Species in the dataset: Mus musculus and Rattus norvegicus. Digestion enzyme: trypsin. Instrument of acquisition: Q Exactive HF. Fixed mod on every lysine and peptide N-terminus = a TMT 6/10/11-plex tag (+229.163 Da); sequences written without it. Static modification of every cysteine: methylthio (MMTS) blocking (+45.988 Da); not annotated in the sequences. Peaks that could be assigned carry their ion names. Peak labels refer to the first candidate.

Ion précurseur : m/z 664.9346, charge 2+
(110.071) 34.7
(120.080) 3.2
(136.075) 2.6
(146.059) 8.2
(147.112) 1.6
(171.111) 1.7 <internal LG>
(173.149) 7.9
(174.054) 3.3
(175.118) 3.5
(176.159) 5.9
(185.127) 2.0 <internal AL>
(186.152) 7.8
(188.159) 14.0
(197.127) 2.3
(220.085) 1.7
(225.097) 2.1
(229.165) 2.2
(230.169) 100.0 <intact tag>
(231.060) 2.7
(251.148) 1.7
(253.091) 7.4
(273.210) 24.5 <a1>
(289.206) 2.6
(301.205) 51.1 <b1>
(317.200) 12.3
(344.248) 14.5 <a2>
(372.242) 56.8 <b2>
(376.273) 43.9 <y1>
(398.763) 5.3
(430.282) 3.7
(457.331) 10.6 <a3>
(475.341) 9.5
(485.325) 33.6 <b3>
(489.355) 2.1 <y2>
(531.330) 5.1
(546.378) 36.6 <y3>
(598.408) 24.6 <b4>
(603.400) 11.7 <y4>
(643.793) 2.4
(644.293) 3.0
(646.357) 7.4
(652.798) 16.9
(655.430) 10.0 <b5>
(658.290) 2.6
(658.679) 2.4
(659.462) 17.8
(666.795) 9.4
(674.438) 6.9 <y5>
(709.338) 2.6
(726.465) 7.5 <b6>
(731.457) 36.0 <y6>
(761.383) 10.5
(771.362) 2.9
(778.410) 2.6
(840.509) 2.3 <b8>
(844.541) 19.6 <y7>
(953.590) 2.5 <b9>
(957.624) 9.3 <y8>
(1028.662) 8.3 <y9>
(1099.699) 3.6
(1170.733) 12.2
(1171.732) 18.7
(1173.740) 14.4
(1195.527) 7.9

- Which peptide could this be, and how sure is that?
  AALLGAGGLK [high, 99%]

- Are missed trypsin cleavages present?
  No.

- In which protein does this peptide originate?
  Death-associated protein kinase 3 (Dapk3, O54784, Mus musculus), residues 396 to 405; the same sequence is also encoded elsewhere (other genes: 1).